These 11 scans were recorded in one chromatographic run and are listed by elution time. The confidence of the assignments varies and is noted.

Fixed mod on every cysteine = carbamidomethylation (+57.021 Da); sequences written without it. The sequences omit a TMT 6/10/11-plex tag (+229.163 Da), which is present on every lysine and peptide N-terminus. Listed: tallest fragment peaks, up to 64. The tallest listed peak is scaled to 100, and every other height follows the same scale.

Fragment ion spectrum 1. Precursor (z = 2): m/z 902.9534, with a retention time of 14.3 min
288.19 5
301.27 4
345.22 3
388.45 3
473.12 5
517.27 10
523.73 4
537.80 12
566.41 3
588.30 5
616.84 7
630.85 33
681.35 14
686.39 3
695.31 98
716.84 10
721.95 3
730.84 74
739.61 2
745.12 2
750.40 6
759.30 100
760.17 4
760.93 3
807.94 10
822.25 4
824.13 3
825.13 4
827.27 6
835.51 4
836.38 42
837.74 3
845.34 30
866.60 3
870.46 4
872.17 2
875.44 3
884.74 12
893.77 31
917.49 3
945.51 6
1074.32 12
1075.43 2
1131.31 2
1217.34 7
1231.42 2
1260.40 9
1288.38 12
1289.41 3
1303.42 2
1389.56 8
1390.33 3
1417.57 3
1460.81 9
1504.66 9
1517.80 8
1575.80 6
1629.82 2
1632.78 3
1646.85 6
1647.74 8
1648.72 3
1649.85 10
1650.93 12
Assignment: ASEAKEGEEAGPGD
Confidence: almost certain
Alternatives: none in contention
Bond coverage: 13 of 13
Fragment ions:
288.19 5 unknown
301.27 4 unknown
345.22 3 unknown
388.45 3 unknown
473.12 5 unknown
517.27 10 b(3)
523.73 4 unknown
537.80 12 unknown
566.41 3 unknown
588.30 5 b(4)
616.84 7 unknown
630.85 33 b(8)++
681.35 14 unknown
686.39 3 unknown
695.31 98 b(9)++
716.84 10 unknown
721.95 3 unknown
730.84 74 y(8) or b(10)++
739.61 2 unknown
745.12 2 unknown
750.40 6 unknown
759.30 100 b(11)++
760.17 4 unknown
760.93 3 unknown
807.94 10 b(12)++
822.25 4 unknown
824.13 3 unknown
825.13 4 unknown
827.27 6 unknown
835.51 4 unknown
836.38 42 b(13)++
837.74 3 unknown
845.34 30 unknown
866.60 3 unknown
870.46 4 unknown
872.17 2 unknown
875.44 3 unknown
884.74 12 unknown
893.77 31 p-H2O++
917.49 3 a(5)
945.51 6 b(5)
1074.32 12 b(6)
1075.43 2 b(6) iso1
1131.31 2 b(7)
1217.34 7 y(10)
1231.42 2 unknown
1260.40 9 b(8)
1288.38 12 y(11)
1289.41 3 y(11) iso1
1303.42 2 unknown
1389.56 8 b(9)
1390.33 3 unknown
1417.57 3 y(12)
1460.81 9 b(10)
1504.66 9 y(13)
1517.80 8 b(11)
1575.80 6 unknown
1629.82 2 unknown
1632.78 3 unknown
1646.85 6 unknown
1647.74 8 unknown
1648.72 3 unknown
1649.85 10 unknown
1650.93 12 unknown

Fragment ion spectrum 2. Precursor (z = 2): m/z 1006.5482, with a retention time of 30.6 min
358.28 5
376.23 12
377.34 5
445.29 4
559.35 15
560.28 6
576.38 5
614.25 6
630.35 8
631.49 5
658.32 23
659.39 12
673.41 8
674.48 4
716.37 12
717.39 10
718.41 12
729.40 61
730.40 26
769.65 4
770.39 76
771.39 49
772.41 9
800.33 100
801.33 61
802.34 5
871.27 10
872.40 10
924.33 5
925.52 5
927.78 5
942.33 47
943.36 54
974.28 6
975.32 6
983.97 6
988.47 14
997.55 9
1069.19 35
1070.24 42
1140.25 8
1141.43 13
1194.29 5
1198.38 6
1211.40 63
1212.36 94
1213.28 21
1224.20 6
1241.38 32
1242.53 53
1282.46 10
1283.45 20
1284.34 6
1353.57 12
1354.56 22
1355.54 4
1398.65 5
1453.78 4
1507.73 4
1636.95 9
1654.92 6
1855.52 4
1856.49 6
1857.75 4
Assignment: QSNVAAPGDATPPAEK at M+1
Confidence: highly likely
Alternatives: QSN(+0.98)VAAPGDATPPAEK - less likely
Bond coverage: 11 of 15
Fragment ions for the first candidate:
358.28 5 unknown
376.23 12 y(1)
377.34 5 unknown
445.29 4 b(2)
559.35 15 b(3)
560.28 6 b(3) iso1
576.38 5 y(3)
614.25 6 unknown
630.35 8 a(4)
631.49 5 unknown
658.32 23 b(4)
659.39 12 b(4) iso1
673.41 8 y(4)
674.48 4 y(4) iso1
716.37 12 unknown
717.39 10 unknown
718.41 12 unknown
729.40 61 b(5)
730.40 26 b(5) iso1
769.65 4 unknown
770.39 76 y(5)
771.39 49 y(5) iso1
772.41 9 unknown
800.33 100 b(6)
801.33 61 b(6) iso1
802.34 5 unknown
871.27 10 y(6)
872.40 10 unknown
924.33 5 y(7)-H2O
925.52 5 unknown
927.78 5 unknown
942.33 47 y(7)
943.36 54 unknown
974.28 6 unknown
975.32 6 unknown
983.97 6 unknown
988.47 14 unknown
997.55 9 unknown
1069.19 35 b(9)
1070.24 42 unknown
1140.25 8 b(10)
1141.43 13 unknown
1194.29 5 unknown
1198.38 6 unknown
1211.40 63 y(10)
1212.36 94 unknown
1213.28 21 unknown
1224.20 6 unknown
1241.38 32 b(11)
1242.53 53 unknown
1282.46 10 y(11)
1283.45 20 unknown
1284.34 6 unknown
1353.57 12 y(12)
1354.56 22 unknown
1355.54 4 unknown
1398.65 5 unknown
1453.78 4 unknown
1507.73 4 unknown
1636.95 9 unknown
1654.92 6 unknown
1855.52 4 unknown
1856.49 6 unknown
1857.75 4 unknown

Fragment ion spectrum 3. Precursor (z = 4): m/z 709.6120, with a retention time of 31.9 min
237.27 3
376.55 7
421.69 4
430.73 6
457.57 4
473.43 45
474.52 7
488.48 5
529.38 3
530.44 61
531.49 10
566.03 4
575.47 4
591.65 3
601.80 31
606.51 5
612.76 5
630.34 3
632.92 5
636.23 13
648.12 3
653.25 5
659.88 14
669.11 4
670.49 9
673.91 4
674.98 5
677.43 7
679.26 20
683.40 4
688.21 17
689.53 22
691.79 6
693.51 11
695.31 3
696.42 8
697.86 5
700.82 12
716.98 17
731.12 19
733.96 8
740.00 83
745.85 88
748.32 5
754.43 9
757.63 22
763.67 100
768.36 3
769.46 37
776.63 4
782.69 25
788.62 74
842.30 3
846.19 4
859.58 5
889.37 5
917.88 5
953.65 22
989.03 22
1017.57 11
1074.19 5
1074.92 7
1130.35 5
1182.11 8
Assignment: SHTSEGAHLDITPN(+0.98)SGAAGNSAGPK
Confidence: highly likely
Alternatives: none in contention
Bond coverage: 12 of 24
Fragment ions:
237.27 3 y(2)++
376.55 7 y(1)
421.69 4 unknown
430.73 6 unknown
457.57 4 unknown
473.43 45 y(2)
474.52 7 y(2) iso1
488.48 5 unknown
529.38 3 unknown
530.44 61 y(3)
531.49 10 y(3) iso1
566.03 4 unknown
575.47 4 b(9)++
591.65 3 unknown
601.80 31 y(4)
606.51 5 unknown
612.76 5 unknown
630.34 3 unknown
632.92 5 b(10)++
636.23 13 b(17)+++
648.12 3 unknown
653.25 5 unknown
659.88 14 b(18)+++
669.11 4 unknown
670.49 9 unknown
673.91 4 unknown
674.98 5 unknown
677.43 7 unknown
679.26 20 unknown
683.40 4 unknown
688.21 17 y(5)
689.53 22 unknown
691.79 6 unknown
693.51 11 unknown
695.31 3 unknown
696.42 8 unknown
697.86 5 unknown
700.82 12 unknown
716.98 17 b(20)+++
731.12 19 b(12)-H2O++
733.96 8 unknown
740.00 83 b(12)++
745.85 88 b(21)+++
748.32 5 unknown
754.43 9 unknown
757.63 22 unknown
763.67 100 unknown
768.36 3 unknown
769.46 37 b(22)+++
776.63 4 unknown
782.69 25 unknown
788.62 74 b(13)++ or b(23)+++
842.30 3 unknown
846.19 4 b(14)++
859.58 5 y(7)
889.37 5 unknown
917.88 5 unknown
953.65 22 b(17)++
989.03 22 b(18)++
1017.57 11 b(19)++
1074.19 5 unknown
1074.92 7 unknown
1130.35 5 unknown
1182.11 8 b(23)++

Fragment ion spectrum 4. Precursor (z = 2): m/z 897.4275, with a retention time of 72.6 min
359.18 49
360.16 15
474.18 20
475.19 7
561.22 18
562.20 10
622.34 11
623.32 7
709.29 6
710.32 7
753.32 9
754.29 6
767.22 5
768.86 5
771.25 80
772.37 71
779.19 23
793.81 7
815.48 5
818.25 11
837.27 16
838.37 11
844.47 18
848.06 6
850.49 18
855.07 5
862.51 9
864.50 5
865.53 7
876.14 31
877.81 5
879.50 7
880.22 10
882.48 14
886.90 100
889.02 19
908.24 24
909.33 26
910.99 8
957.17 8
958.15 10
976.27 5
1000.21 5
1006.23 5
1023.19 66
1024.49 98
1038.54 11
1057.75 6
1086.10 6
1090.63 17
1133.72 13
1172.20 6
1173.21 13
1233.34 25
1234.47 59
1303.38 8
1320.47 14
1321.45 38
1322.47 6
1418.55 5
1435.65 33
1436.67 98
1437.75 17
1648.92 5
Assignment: SFSASQADPLSDPDQ
Confidence: almost certain
Alternatives: none in contention
Bond coverage: 8 of 14
Fragment ions:
359.18 49 y(3)
360.16 15 y(3) iso1
474.18 20 y(4)
475.19 7 y(4) iso1
561.22 18 y(5)
562.20 10 unknown
622.34 11 b(4)
623.32 7 unknown
709.29 6 b(5)
710.32 7 unknown
753.32 9 y(7)-H2O
754.29 6 unknown
767.22 5 unknown
768.86 5 unknown
771.25 80 y(7)
772.37 71 unknown
779.19 23 unknown
793.81 7 unknown
815.48 5 unknown
818.25 11 unknown
837.27 16 b(6)
838.37 11 b(6) iso1
844.47 18 unknown
848.06 6 unknown
850.49 18 unknown
855.07 5 unknown
862.51 9 unknown
864.50 5 unknown
865.53 7 unknown
876.14 31 unknown
877.81 5 unknown
879.50 7 unknown
880.22 10 unknown
882.48 14 unknown
886.90 100 unknown
889.02 19 unknown
908.24 24 b(7)
909.33 26 unknown
910.99 8 unknown
957.17 8 y(9)
958.15 10 unknown
976.27 5 unknown
1000.21 5 unknown
1006.23 5 b(8)-NH3
1023.19 66 b(8)
1024.49 98 unknown
1038.54 11 unknown
1057.75 6 unknown
1086.10 6 unknown
1090.63 17 unknown
1133.72 13 unknown
1172.20 6 unknown
1173.21 13 unknown
1233.34 25 b(10)
1234.47 59 unknown
1303.38 8 b(11)-NH3
1320.47 14 b(11)
1321.45 38 unknown
1322.47 6 unknown
1418.55 5 b(12)-NH3
1435.65 33 b(12)
1436.67 98 unknown
1437.75 17 unknown
1648.92 5 unknown

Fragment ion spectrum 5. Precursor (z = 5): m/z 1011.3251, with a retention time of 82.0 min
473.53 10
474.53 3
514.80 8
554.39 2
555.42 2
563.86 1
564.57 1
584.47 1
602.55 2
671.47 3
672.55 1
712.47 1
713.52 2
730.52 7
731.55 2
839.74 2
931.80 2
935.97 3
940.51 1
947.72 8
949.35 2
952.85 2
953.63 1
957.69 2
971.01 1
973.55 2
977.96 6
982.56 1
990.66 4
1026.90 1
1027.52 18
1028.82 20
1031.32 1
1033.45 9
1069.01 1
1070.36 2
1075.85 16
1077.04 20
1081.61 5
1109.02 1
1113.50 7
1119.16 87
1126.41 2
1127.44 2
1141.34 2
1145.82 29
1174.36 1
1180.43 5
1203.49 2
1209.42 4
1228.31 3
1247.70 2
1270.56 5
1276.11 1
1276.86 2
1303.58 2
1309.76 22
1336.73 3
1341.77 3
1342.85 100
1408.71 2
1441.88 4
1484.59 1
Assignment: YEVSKSENENQEQIEESKEQQEPSSGGSVVPTVQEPK at M+2
Confidence: highly likely
Alternatives: none in contention
Bond coverage: 5 of 36
Fragment ions:
473.53 10 y(2)
474.53 3 y(2) iso1
514.80 8 y(7)++
554.39 2 unknown
555.42 2 unknown
563.86 1 unknown
564.57 1 unknown
584.47 1 unknown
602.55 2 y(3)
671.47 3 unknown
672.55 1 unknown
712.47 1 unknown
713.52 2 y(4)-NH3
730.52 7 y(4)
731.55 2 y(4) iso1
839.74 2 unknown
931.80 2 unknown
935.97 3 unknown
940.51 1 unknown
947.72 8 unknown
949.35 2 unknown
952.85 2 unknown
953.63 1 unknown
957.69 2 unknown
971.01 1 unknown
973.55 2 unknown
977.96 6 unknown
982.56 1 unknown
990.66 4 unknown
1026.90 1 unknown
1027.52 18 y(7)
1028.82 20 unknown
1031.32 1 unknown
1033.45 9 unknown
1069.01 1 unknown
1070.36 2 unknown
1075.85 16 b(21)+++
1077.04 20 unknown
1081.61 5 unknown
1109.02 1 unknown
1113.50 7 unknown
1119.16 87 unknown
1126.41 2 unknown
1127.44 2 unknown
1141.34 2 unknown
1145.82 29 unknown
1174.36 1 unknown
1180.43 5 unknown
1203.49 2 unknown
1209.42 4 unknown
1228.31 3 unknown
1247.70 2 unknown
1270.56 5 unknown
1276.11 1 unknown
1276.86 2 unknown
1303.58 2 unknown
1309.76 22 unknown
1336.73 3 unknown
1341.77 3 unknown
1342.85 100 unknown
1408.71 2 unknown
1441.88 4 unknown
1484.59 1 unknown

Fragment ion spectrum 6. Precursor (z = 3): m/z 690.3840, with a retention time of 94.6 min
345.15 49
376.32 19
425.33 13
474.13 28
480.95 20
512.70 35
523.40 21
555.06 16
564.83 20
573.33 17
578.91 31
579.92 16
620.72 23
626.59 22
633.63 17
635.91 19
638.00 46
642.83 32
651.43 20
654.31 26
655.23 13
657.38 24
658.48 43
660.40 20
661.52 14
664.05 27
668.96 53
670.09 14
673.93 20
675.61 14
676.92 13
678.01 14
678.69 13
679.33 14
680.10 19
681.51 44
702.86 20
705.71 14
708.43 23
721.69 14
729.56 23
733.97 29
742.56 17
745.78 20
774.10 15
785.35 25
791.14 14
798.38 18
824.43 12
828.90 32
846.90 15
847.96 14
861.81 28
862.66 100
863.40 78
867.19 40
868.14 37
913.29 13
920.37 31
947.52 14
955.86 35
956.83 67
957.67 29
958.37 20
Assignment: N(+0.98)EEKPVQMMFK
Confidence: almost certain
Alternatives: none in contention
Bond coverage: 9 of 10
Fragment ions:
345.15 49 b(1)
376.32 19 y(1)
425.33 13 unknown
474.13 28 b(2)
480.95 20 b(4)++
512.70 35 unknown
523.40 21 y(2)
555.06 16 unknown
564.83 20 unknown
573.33 17 unknown
578.91 31 b(6)++
579.92 16 unknown
620.72 23 unknown
626.59 22 unknown
633.63 17 unknown
635.91 19 unknown
638.00 46 unknown
642.83 32 b(7)++
651.43 20 unknown
654.31 26 y(3)
655.23 13 y(3) iso1
657.38 24 unknown
658.48 43 unknown
660.40 20 unknown
661.52 14 unknown
664.05 27 unknown
668.96 53 unknown
670.09 14 unknown
673.93 20 unknown
675.61 14 unknown
676.92 13 unknown
678.01 14 unknown
678.69 13 unknown
679.33 14 unknown
680.10 19 unknown
681.51 44 unknown
702.86 20 unknown
705.71 14 unknown
708.43 23 b(8)++
721.69 14 unknown
729.56 23 unknown
733.97 29 y(8)++
742.56 17 unknown
745.78 20 unknown
774.10 15 b(9)++
785.35 25 y(4)
791.14 14 unknown
798.38 18 y(9)++
824.43 12 unknown
828.90 32 unknown
846.90 15 unknown
847.96 14 unknown
861.81 28 unknown
862.66 100 unknown
863.40 78 y(10)++
867.19 40 unknown
868.14 37 unknown
913.29 13 y(5)
920.37 31 unknown
947.52 14 unknown
955.86 35 unknown
956.83 67 unknown
957.67 29 unknown
958.37 20 unknown

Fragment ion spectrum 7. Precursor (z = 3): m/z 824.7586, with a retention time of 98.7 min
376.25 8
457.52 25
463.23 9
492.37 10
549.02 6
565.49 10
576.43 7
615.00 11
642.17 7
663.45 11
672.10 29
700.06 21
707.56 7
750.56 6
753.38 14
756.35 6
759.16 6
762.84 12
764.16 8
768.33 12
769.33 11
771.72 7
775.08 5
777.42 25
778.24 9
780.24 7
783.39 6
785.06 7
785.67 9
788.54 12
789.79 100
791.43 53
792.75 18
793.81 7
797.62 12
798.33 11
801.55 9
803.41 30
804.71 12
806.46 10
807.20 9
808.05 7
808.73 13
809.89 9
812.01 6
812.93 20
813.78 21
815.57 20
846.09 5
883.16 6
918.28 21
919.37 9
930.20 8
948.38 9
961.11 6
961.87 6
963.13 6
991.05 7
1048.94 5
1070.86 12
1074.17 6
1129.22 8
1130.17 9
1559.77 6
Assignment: FDVGHESINN(+0.98)PNPNMLSK
Confidence: less likely
Alternatives: FDVGHESINNPNPN(+0.98)MLSK - less likely; FDVGHESIN(+0.98)NPNPNMLSK - less likely; FDVGHESINNPN(+0.98)PNMLSK - less likely
Fragment ions for the first candidate:
376.25 8 y(1)
457.52 25 unknown
463.23 9 y(2)
492.37 10 b(2)
549.02 6 unknown
565.49 10 y(8)++
576.43 7 y(3)
615.00 11 b(9)++
642.17 7 unknown
663.45 11 b(10)-H2O++
672.10 29 unknown
700.06 21 unknown
707.56 7 y(4)
750.56 6 unknown
753.38 14 unknown
756.35 6 unknown
759.16 6 unknown
762.84 12 unknown
764.16 8 unknown
768.33 12 unknown
769.33 11 unknown
771.72 7 unknown
775.08 5 unknown
777.42 25 unknown
778.24 9 unknown
780.24 7 y(12)++
783.39 6 unknown
785.06 7 unknown
785.67 9 unknown
788.54 12 unknown
789.79 100 unknown
791.43 53 unknown
792.75 18 unknown
793.81 7 unknown
797.62 12 unknown
798.33 11 unknown
801.55 9 unknown
803.41 30 y(5)-H2O
804.71 12 unknown
806.46 10 unknown
807.20 9 unknown
808.05 7 unknown
808.73 13 unknown
809.89 9 unknown
812.01 6 unknown
812.93 20 unknown
813.78 21 unknown
815.57 20 unknown
846.09 5 unknown
883.16 6 unknown
918.28 21 y(6)
919.37 9 y(6) iso1
930.20 8 unknown
948.38 9 unknown
961.11 6 unknown
961.87 6 unknown
963.13 6 unknown
991.05 7 y(16)++
1048.94 5 unknown
1070.86 12 unknown
1074.17 6 unknown
1129.22 8 unknown
1130.17 9 unknown
1559.77 6 unknown

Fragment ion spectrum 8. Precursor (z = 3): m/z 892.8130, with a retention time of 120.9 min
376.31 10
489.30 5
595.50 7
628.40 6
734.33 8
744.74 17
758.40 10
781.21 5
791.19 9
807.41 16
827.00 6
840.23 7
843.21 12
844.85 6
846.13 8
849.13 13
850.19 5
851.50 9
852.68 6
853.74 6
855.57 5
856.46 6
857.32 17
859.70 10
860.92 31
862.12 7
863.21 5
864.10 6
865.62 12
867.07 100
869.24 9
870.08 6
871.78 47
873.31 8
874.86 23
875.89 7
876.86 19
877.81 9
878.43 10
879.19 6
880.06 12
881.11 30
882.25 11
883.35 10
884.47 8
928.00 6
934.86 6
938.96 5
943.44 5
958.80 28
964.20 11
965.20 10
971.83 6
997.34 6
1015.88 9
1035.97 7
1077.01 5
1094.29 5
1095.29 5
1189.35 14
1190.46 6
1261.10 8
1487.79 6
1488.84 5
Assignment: GNQHDVPVIPLDVVDN(+0.98)QTEK
Confidence: highly likely
Alternatives: none in contention
Bond coverage: 8 of 19
Fragment ions:
376.31 10 unknown
489.30 5 unknown
595.50 7 unknown
628.40 6 unknown
734.33 8 y(4)
744.74 17 y(11)++
758.40 10 unknown
781.21 5 b(5)
791.19 9 unknown
807.41 16 b(13)++
827.00 6 unknown
840.23 7 unknown
843.21 12 unknown
844.85 6 unknown
846.13 8 unknown
849.13 13 y(5)
850.19 5 unknown
851.50 9 unknown
852.68 6 unknown
853.74 6 unknown
855.57 5 unknown
856.46 6 unknown
857.32 17 b(14)++
859.70 10 unknown
860.92 31 unknown
862.12 7 unknown
863.21 5 unknown
864.10 6 unknown
865.62 12 unknown
867.07 100 unknown
869.24 9 unknown
870.08 6 unknown
871.78 47 unknown
873.31 8 unknown
874.86 23 unknown
875.89 7 unknown
876.86 19 unknown
877.81 9 unknown
878.43 10 unknown
879.19 6 unknown
880.06 12 b(6)
881.11 30 unknown
882.25 11 unknown
883.35 10 unknown
884.47 8 unknown
928.00 6 unknown
934.86 6 unknown
938.96 5 unknown
943.44 5 unknown
958.80 28 unknown
964.20 11 y(6)
965.20 10 unknown
971.83 6 b(16)++
997.34 6 unknown
1015.88 9 unknown
1035.97 7 b(17)++
1077.01 5 unknown
1094.29 5 unknown
1095.29 5 unknown
1189.35 14 b(9)
1190.46 6 b(9) iso1
1261.10 8 unknown
1487.79 6 unknown
1488.84 5 unknown

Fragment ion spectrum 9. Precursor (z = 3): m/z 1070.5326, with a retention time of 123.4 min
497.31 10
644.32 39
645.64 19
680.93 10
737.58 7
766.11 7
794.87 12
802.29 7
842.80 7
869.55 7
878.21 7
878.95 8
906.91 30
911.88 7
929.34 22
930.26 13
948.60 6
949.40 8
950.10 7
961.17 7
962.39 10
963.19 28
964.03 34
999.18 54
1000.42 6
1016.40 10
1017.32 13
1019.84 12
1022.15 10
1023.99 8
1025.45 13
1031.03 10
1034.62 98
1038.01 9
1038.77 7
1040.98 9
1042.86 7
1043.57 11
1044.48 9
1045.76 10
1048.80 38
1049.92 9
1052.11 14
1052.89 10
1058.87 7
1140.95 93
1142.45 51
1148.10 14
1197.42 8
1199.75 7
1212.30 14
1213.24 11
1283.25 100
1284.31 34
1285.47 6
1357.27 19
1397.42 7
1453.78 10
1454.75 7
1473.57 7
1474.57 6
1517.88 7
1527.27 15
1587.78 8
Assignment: REEESGGGGGSAGLGGPAGLAAPDLGDFPPAGR at M+1
Confidence: more likely than not
Alternatives: none in contention
Fragment ions:
497.31 10 y(5) or b(2)-H2O
644.32 39 y(6) or b(3)
645.64 19 unknown
680.93 10 b(13)++
737.58 7 b(14)++
766.11 7 unknown
794.87 12 b(16)++
802.29 7 y(17)-H2O++
842.80 7 b(17)++
869.55 7 unknown
878.21 7 b(18)++
878.95 8 unknown
906.91 30 b(19)++
911.88 7 unknown
929.34 22 y(9)
930.26 13 y(9) iso1
948.60 6 unknown
949.40 8 unknown
950.10 7 unknown
961.17 7 unknown
962.39 10 unknown
963.19 28 b(20)++
964.03 34 unknown
999.18 54 b(21)++
1000.42 6 unknown
1016.40 10 unknown
1017.32 13 unknown
1019.84 12 unknown
1022.15 10 unknown
1023.99 8 unknown
1025.45 13 b(22)-H2O++
1031.03 10 unknown
1034.62 98 b(22)++
1038.01 9 unknown
1038.77 7 unknown
1040.98 9 unknown
1042.86 7 unknown
1043.57 11 unknown
1044.48 9 unknown
1045.76 10 unknown
1048.80 38 unknown
1049.92 9 unknown
1052.11 14 y(24)-H2O++
1052.89 10 unknown
1058.87 7 unknown
1140.95 93 b(24)++
1142.45 51 unknown
1148.10 14 unknown
1197.42 8 b(25)++
1199.75 7 unknown
1212.30 14 y(12)
1213.24 11 y(12) iso1
1283.25 100 b(27)++ or y(30)++
1284.31 34 unknown
1285.47 6 unknown
1357.27 19 unknown
1397.42 7 unknown
1453.78 10 b(30)++ or y(15)
1454.75 7 unknown
1473.57 7 b(14)
1474.57 6 b(14) iso1
1517.88 7 b(32)++
1527.27 15 unknown
1587.78 8 b(16)

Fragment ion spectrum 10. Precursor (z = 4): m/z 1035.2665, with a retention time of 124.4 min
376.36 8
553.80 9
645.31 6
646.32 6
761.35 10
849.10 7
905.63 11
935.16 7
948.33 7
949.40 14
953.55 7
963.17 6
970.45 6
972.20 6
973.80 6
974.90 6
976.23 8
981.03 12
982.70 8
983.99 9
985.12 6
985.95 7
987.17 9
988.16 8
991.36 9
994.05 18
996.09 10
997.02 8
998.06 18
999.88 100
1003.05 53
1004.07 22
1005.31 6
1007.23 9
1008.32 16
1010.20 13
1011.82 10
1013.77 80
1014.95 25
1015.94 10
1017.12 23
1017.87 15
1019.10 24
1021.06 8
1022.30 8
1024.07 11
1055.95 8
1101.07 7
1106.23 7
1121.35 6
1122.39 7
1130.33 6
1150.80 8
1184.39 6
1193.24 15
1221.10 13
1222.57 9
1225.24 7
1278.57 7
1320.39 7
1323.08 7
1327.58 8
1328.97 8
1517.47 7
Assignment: RGSDELFSTCVTNGPFIMSSNSASAAN(+0.98)GNDSKK
Confidence: about even
Alternatives: RGSDELFSTCVTN(+0.98)GPFIMSSNSASAANGNDSKK - less likely; RGSDELFSTCVTNGPFIMSSN(+0.98)SASAANGNDSKK - less likely
Fragment ions for the first candidate:
376.36 8 y(1)
553.80 9 y(6)++
645.31 6 b(4)
646.32 6 unknown
761.35 10 y(11)++
849.10 7 b(13)++
905.63 11 y(14)++
935.16 7 unknown
948.33 7 unknown
949.40 14 unknown
953.55 7 unknown
963.17 6 unknown
970.45 6 unknown
972.20 6 unknown
973.80 6 unknown
974.90 6 unknown
976.23 8 unknown
981.03 12 unknown
982.70 8 unknown
983.99 9 unknown
985.12 6 unknown
985.95 7 unknown
987.17 9 unknown
988.16 8 unknown
991.36 9 unknown
994.05 18 unknown
996.09 10 unknown
997.02 8 unknown
998.06 18 unknown
999.88 100 b(16)++
1003.05 53 unknown
1004.07 22 unknown
1005.31 6 unknown
1007.23 9 unknown
1008.32 16 unknown
1010.20 13 unknown
1011.82 10 unknown
1013.77 80 unknown
1014.95 25 unknown
1015.94 10 unknown
1017.12 23 unknown
1017.87 15 unknown
1019.10 24 unknown
1021.06 8 unknown
1022.30 8 unknown
1024.07 11 unknown
1055.95 8 b(17)++
1101.07 7 unknown
1106.23 7 unknown
1121.35 6 unknown
1122.39 7 y(28)+++
1130.33 6 unknown
1150.80 8 unknown
1184.39 6 unknown
1193.24 15 y(19)++
1221.10 13 unknown
1222.57 9 b(9)
1225.24 7 unknown
1278.57 7 y(21)++
1320.39 7 unknown
1323.08 7 unknown
1327.58 8 unknown
1328.97 8 unknown
1517.47 7 unknown

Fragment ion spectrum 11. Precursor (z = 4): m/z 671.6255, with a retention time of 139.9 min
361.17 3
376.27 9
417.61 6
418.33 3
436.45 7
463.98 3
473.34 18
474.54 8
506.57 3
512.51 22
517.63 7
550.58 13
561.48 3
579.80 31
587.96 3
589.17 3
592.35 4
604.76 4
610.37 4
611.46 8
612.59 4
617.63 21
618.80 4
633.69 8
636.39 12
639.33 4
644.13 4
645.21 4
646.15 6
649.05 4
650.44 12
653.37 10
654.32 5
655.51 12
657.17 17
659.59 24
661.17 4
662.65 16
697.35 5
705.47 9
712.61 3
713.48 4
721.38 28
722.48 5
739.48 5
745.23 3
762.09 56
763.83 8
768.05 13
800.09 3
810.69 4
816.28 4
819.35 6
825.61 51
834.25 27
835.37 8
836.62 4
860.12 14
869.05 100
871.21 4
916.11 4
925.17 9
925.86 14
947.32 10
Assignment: FSQELLSN(+0.98)GELNHLPLKER
Confidence: highly likely
Alternatives: FSQELLSNGELN(+0.98)HLPLKER - less likely
Bond coverage: 7 of 18
Fragment ions for the first candidate:
361.17 3 unknown
376.27 9 unknown
417.61 6 unknown
418.33 3 unknown
436.45 7 unknown
463.98 3 b(2)
473.34 18 unknown
474.54 8 unknown
506.57 3 unknown
512.51 22 y(11)+++
517.63 7 unknown
550.58 13 y(12)+++
561.48 3 unknown
579.80 31 y(13)+++
587.96 3 unknown
589.17 3 unknown
592.35 4 unknown
604.76 4 unknown
610.37 4 unknown
611.46 8 unknown
612.59 4 unknown
617.63 21 unknown
618.80 4 unknown
633.69 8 unknown
636.39 12 unknown
639.33 4 unknown
644.13 4 unknown
645.21 4 unknown
646.15 6 unknown
649.05 4 unknown
650.44 12 unknown
653.37 10 unknown
654.32 5 unknown
655.51 12 unknown
657.17 17 unknown
659.59 24 unknown
661.17 4 y(3)
662.65 16 unknown
697.35 5 unknown
705.47 9 unknown
712.61 3 unknown
713.48 4 unknown
721.38 28 b(4)
722.48 5 b(4) iso1
739.48 5 unknown
745.23 3 unknown
762.09 56 unknown
763.83 8 unknown
768.05 13 y(11)++
800.09 3 unknown
810.69 4 unknown
816.28 4 unknown
819.35 6 unknown
825.61 51 y(12)++
834.25 27 b(5)
835.37 8 b(5) iso1
836.62 4 unknown
860.12 14 unknown
869.05 100 y(13)++
871.21 4 unknown
916.11 4 unknown
925.17 9 unknown
925.86 14 y(14)++
947.32 10 b(6)

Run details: Taxon: Homo sapiens. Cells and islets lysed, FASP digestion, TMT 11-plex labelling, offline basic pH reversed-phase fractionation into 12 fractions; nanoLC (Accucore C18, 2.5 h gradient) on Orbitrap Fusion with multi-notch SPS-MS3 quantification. The sample: run type: fraction series; material: hiPSC-derived pancreatic endocrine cells and adult pancreatic islets (mixed in TMT pool); extract: basic pH reversed-phase peptide fraction. Proteins were digested with trypsin. The measurements used Orbitrap Fusion as the mass spectrometer and CID for fragmentation. MS2 resolution: low (0.5 m/z tolerance).